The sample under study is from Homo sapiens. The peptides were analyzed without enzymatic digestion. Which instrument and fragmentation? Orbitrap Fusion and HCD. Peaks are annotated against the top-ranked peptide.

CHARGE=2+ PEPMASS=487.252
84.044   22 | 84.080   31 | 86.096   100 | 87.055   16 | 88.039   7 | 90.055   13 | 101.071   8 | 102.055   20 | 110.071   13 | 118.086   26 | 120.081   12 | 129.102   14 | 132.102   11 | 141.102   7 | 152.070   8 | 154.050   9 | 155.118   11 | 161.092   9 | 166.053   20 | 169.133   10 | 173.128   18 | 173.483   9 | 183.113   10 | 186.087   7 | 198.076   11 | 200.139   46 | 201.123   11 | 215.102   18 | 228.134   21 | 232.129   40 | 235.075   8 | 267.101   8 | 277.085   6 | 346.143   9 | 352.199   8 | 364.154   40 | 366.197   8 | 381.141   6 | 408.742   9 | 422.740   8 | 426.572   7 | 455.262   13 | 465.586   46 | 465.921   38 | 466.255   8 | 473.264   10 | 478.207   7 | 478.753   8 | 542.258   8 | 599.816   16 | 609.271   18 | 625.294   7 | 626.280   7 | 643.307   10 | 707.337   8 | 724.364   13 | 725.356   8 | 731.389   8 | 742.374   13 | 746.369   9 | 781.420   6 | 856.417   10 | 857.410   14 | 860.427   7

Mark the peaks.
  118.086 y1 +V
  232.129 y2 +N
  746.369 y7
  228.134 b2 +NI
  542.258 b5 +ANE
  643.307 b6 +T
  742.374 b7 +V
  856.417 b8 +N
  215.102 y2-NH3
  625.294 b6-H2O
  626.280 b6-NH3
  724.364 b7-H2O
  87.055 a1
  200.139 a2
  84.044 immonium E-H2O
  86.096 immonium L/I
  102.055 immonium E

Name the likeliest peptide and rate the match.
NIANETVNV [confident, 99%]

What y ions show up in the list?
y1, y2 and y7.